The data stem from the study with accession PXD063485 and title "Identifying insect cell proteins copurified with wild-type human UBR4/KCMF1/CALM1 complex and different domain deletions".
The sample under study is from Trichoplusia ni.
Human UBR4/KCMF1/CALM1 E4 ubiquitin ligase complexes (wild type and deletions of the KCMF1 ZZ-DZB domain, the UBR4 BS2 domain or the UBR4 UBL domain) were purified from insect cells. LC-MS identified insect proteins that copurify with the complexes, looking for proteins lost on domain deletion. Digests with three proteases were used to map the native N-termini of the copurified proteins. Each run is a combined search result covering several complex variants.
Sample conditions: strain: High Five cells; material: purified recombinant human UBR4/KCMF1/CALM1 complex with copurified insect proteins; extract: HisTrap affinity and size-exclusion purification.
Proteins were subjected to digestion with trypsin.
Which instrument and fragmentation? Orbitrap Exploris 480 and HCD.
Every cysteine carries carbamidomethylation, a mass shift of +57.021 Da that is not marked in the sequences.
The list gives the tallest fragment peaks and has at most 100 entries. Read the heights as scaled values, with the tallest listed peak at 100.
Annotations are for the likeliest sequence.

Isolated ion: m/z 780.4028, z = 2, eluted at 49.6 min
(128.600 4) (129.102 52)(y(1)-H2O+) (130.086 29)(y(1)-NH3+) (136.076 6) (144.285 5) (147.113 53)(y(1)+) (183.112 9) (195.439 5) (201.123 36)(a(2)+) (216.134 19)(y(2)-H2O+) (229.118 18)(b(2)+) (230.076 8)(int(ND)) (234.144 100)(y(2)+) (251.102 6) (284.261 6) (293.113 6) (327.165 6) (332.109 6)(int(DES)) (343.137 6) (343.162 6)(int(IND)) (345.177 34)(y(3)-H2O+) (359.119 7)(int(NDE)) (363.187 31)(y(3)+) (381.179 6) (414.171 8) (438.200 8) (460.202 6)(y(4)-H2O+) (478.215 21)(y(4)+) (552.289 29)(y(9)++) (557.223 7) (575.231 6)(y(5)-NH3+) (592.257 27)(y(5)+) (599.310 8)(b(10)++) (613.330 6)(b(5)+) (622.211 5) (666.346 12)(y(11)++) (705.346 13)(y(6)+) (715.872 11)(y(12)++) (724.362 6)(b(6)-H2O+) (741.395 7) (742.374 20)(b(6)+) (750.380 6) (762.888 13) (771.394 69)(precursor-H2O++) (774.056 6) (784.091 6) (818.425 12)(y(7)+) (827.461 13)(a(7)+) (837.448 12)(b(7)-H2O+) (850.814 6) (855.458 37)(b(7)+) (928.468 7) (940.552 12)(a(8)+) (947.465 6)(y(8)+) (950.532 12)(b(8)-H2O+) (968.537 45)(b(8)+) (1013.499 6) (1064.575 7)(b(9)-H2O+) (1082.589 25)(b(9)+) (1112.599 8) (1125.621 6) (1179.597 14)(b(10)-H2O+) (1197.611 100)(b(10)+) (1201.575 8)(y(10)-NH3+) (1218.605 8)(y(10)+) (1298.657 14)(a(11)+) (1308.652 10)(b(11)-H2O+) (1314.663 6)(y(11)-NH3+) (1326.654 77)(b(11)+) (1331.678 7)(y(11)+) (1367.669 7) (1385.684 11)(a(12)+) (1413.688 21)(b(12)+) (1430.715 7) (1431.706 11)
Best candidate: EVIDREIINDESK
Confidence: 0.99
Modified residues: none
Theoretical neutral mass: 1558.7839 Da
Taxon: Trichoplusia ni
Order not fixed by the main ion series: none